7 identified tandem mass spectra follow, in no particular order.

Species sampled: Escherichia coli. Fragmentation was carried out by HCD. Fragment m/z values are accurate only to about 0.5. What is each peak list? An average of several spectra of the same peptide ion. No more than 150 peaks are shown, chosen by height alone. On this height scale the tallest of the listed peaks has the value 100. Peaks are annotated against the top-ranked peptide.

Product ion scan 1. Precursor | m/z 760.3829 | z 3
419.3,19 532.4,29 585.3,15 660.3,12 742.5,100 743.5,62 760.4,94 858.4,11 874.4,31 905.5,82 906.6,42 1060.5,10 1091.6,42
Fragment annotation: y4 (419.3) | y5 +L (532.4) | y7 +PL (742.5) | y8 +Y (905.5) | y10 +SV (1091.6) | b8 (874.4) | b9 +W (1060.5) | b5-H2O (585.3) | y7 M+1 (743.5) | y8 M+1 (906.6)
Suggested sequence: TLSDWDGVWQSVYPLLQSGK
How sure: 90%
Calculated monoisotopic mass: 2278.1270 Da

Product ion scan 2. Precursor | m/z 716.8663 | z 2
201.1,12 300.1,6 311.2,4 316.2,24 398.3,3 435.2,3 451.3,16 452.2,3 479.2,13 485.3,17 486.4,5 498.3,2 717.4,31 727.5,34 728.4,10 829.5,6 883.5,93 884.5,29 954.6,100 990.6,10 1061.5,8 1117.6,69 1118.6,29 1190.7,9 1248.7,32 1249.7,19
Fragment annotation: y5 (485.3) | y7 +IE (727.5) | y9 +GV (883.5) | y10 +A (954.6) | y11 +Y (1117.6) | y12 +M (1248.7) | b3 +SPM (316.2) | b4 +Y (479.2) | y3-H2O (311.2) | a4 (451.3) | y5 M+1 (486.4) | y7 M+1 (728.4) | y9 M+1 (884.5) | y11 M+1 (1118.6) | y12 M+1 (1249.7)
Suggested sequence: SPMYAGVIEGVGPR
How sure: 90%
Calculated monoisotopic mass: 1431.7180 Da

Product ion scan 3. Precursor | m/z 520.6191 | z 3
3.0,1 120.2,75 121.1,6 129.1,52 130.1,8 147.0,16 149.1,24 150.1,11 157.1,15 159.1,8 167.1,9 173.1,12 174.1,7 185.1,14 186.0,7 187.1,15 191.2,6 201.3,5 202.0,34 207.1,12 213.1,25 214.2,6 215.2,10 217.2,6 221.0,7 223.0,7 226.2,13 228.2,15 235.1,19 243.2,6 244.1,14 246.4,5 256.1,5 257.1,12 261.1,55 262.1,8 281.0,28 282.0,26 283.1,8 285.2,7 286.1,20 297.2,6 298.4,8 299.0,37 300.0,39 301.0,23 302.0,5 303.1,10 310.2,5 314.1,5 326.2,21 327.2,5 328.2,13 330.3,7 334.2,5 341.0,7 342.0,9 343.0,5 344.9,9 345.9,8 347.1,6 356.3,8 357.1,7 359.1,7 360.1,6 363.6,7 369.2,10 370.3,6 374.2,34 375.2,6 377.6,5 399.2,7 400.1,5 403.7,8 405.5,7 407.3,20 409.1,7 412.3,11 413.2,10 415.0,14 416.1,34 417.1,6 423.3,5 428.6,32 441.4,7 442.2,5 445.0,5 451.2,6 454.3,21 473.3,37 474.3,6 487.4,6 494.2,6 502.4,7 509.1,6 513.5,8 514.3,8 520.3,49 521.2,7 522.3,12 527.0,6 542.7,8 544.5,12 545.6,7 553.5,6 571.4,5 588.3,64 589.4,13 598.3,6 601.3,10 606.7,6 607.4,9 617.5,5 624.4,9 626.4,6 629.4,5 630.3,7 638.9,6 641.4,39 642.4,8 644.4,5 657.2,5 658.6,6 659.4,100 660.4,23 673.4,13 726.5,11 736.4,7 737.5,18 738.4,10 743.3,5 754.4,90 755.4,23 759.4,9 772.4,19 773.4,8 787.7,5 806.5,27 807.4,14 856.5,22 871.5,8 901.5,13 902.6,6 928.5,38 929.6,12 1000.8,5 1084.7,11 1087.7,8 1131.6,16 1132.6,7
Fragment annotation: y1 +K (147.0) | y2 +N (261.1) | y3 +I (374.2) | y4 +V (473.3) | y5 +D (588.3) | y6 +A (659.4) | y7 +F (806.5) | y7^2 (403.7) | y10 +PDL (1131.6) | y11^2 +K (630.3) | b2 +SN (202.0) | b4^2 +VK (215.2) | b7 +PDL (754.4) | b8 +F (901.5) | b10^2 +AD (544.5) | y1-H2O (129.1) | y2-H2O (243.2) | y2-NH3 (244.1) | b6 or b12-H2O^2 (641.4) | imm F (120.2) | y3 M+1 (375.2) | y4 M+1 (474.3) | y5 M+1 (589.4) | y6 M+1 (660.4) | b7 M+1 (755.4) | y7 M+1 (807.4) | b8 M+1 (902.6) | y10 M+1 (1132.6)
Suggested sequence: SNVKPDLFADVINK
How sure: 99%
Calculated monoisotopic mass: 1558.8355 Da

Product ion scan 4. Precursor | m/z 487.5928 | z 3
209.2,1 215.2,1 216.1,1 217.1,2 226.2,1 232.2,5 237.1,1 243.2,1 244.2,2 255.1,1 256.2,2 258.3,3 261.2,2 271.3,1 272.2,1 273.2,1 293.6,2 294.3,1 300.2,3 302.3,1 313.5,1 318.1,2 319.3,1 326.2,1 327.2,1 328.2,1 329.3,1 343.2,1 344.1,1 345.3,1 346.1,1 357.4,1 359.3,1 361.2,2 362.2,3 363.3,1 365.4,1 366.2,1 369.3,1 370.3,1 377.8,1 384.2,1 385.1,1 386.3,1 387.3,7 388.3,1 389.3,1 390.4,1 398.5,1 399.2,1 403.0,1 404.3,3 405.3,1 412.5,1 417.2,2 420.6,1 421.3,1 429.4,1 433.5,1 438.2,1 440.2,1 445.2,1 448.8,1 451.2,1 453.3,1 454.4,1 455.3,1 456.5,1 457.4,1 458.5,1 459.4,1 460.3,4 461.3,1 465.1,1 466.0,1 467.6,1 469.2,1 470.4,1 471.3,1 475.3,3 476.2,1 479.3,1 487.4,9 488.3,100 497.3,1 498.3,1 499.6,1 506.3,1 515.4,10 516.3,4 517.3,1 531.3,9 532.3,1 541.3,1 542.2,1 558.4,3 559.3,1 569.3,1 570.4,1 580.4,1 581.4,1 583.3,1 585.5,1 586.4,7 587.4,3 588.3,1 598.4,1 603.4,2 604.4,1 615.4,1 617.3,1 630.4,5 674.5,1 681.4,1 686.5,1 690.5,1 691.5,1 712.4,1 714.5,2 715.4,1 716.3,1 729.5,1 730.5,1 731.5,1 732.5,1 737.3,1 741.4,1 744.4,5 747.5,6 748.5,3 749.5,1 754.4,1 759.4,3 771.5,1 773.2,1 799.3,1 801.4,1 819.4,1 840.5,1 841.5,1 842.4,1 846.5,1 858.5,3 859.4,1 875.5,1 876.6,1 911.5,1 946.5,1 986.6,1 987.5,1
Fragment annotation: y2 +NK (261.2) | y3 +T (362.2) | y4 +L (475.3) | y5 +Q (603.4) | y6 +S (690.5) | y7 +G (747.5) | y8 +Q (875.5) | y9 +A (946.5) | b2 +RV (256.2) | b3 +M (387.3) | b4 +Q (515.4) | b4^2 (258.3) | b5 +A (586.4) | b6 +Q (714.5) | b7 +G (771.5) | b7^2 (386.3) | b8 +S (858.5) | b9 +Q (986.6) | y2-NH3 (244.2) | b4-NH3 (498.3) | b5-NH3 (569.3) | b8-H2O (840.5) | a3 (359.3) | y3 M+1 (363.3) | b3 M+1 (388.3) | y4 M+1 (476.2) | b4 M+1 (516.3) | b5-NH3 M+1 (570.4) | b5 M+1 (587.4) | y6 M+1 (691.5) | b6 M+1 (715.4) | y7 M+1 (748.5) | b8 M+1 (859.4) | y8 M+1 (876.6) | b9 M+1 (987.5)
Suggested sequence: RVMQAQGSQLTNK
How sure: 99%
Calculated monoisotopic mass: 1459.7565 Da

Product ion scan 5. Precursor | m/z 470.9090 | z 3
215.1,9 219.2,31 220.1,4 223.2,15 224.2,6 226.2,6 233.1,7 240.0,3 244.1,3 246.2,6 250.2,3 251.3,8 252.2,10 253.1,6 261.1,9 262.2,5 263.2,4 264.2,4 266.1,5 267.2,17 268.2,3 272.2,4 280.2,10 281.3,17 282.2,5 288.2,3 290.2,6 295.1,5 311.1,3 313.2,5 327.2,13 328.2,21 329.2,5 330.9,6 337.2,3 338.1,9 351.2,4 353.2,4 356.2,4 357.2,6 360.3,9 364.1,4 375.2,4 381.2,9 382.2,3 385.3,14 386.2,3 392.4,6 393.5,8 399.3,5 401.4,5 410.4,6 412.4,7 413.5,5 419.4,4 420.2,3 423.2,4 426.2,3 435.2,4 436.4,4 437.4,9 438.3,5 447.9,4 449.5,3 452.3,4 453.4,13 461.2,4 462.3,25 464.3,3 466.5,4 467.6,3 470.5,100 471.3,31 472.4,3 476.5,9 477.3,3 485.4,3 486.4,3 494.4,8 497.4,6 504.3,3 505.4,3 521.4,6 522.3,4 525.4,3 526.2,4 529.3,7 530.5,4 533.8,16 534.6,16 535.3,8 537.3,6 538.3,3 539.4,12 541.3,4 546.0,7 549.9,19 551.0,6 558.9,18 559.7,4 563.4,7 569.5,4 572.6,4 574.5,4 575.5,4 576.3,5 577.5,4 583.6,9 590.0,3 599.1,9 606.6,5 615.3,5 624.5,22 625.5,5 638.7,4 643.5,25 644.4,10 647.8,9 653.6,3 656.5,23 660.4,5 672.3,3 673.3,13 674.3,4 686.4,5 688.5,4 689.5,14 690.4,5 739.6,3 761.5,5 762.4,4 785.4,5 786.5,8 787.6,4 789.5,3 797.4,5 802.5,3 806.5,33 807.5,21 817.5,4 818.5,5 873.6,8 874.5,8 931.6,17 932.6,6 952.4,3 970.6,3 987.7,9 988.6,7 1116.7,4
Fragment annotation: y2 +VK (246.2) | y3 +N (360.3) | y4 +H (497.4) | y5 +Y (660.4) | y6 +T (761.5) | y6^2 (381.2) | y7 +L (874.5) | y8 +G (931.6) | y8^2 (466.5) | y9^2 +H (534.6) | y10^2 +G (563.4) | y12^2 +N[Deamidated]A (656.5) | b2 +VN[Deamidated] (215.1) | b6 (537.3) | y8 M+1 (932.6)
Suggested sequence: VN[Deamidated]AGHGLTYHNVK
How sure: 99%
Calculated monoisotopic mass: 1409.7052 Da

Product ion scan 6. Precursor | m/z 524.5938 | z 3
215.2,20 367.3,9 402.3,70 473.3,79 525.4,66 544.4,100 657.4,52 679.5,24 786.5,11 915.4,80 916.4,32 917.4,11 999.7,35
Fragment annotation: y4 (402.3) | y5 +A (473.3) | y6 +A (544.4) | y7 +I (657.4) | b8 (915.4) | b8 M+1 (916.4)
Suggested sequence: TPPC[Carbamidomethyl]C[Carbamidomethyl]DALIAAGVAR
How sure: 90%
Calculated monoisotopic mass: 1570.7596 Da

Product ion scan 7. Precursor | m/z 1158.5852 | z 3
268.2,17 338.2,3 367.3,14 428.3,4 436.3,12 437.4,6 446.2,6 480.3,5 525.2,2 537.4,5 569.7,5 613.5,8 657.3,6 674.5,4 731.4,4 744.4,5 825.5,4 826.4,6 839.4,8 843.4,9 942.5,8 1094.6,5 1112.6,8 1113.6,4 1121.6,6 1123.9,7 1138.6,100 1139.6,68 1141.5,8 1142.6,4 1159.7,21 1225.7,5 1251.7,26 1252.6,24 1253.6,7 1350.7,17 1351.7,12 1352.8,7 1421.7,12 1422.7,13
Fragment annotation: y2 +YR (338.2) | y6 (839.4) | y9 +PAM (1138.6) | y10 +L (1251.7) | y11 +V (1350.7) | y12 +A (1421.7) | b9 (843.4) | b10 +V (942.5) | y9-NH3 (1121.6) | b9-H2O (825.5) | b9-NH3 (826.4) | b13-H2O (1225.7) | y9 M+1 (1139.6) | y10 M+1 (1252.6) | y11 M+1 (1351.7)
Suggested sequence: VAAGMANDLVSTIC[Carbamidomethyl]LATPAPVAVLPAMNQQMYR
How sure: 90%
Calculated monoisotopic mass: 3472.7339 Da